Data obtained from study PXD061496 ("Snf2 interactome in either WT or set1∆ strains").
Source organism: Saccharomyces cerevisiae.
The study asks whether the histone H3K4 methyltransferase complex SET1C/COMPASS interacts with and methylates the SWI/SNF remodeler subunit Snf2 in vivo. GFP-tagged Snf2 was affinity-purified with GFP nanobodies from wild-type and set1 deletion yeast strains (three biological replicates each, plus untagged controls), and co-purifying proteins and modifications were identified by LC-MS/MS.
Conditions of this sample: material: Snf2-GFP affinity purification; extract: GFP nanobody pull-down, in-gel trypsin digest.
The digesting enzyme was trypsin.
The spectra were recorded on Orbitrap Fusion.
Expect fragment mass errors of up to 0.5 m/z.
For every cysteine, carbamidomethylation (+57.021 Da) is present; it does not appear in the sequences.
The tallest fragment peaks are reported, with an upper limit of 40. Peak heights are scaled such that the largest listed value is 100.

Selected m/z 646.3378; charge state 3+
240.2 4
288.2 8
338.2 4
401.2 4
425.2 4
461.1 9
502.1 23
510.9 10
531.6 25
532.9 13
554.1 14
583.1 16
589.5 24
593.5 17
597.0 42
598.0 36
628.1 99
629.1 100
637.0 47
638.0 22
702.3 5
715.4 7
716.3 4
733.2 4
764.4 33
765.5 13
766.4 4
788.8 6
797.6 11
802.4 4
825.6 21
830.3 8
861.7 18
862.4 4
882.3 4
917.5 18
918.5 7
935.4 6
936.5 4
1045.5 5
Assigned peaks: -
Interpretation: no peptide assigned
Measured neutral mass: 1935.992 Da